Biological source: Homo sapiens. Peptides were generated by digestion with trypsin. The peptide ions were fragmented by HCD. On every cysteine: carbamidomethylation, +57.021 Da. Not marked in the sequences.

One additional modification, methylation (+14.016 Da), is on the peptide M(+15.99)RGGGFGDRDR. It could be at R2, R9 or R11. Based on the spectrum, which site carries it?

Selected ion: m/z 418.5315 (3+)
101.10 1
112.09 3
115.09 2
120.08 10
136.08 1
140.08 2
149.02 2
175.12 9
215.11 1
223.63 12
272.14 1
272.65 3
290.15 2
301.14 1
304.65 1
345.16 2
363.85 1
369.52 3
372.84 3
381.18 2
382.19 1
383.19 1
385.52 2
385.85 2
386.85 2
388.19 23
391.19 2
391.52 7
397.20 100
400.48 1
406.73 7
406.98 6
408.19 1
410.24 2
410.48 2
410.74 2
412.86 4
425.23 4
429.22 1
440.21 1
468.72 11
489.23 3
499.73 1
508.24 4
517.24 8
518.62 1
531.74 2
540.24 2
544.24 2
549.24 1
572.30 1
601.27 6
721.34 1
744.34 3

Placement on R2 fits y3(2+) at 223.63, y9(2+) at 468.72 and b5 at 489.23; placement on R9 does not. y1 at 175.12, y3(2+) at 223.63 and y9(2+) at 468.72 can be matched with the modification on R2, but not with it on R11. The site is R2, that is, M(+15.99)R(+14.02)GGGFGDRDR.

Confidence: 0.99
Peaks accounted for:
  112.09 immonium R-17
  120.08 immonium F
  175.12 y1
  215.11 y3-17(2+)
  223.63 y3(2+)
  272.14 y2-18
  290.15 y2
  369.52 y10(3+)
  383.19 y6(2+)
  397.20 precursor-64(3+)
  412.86 precursor-17(3+)
  425.23 b5-64
  429.22 y3-17
  440.21 y8(2+)
  468.72 y9(2+)
  489.23 b5
  540.24 b10(2+)
  572.30 b6-64
  601.27 y5-17
  744.34 b8-64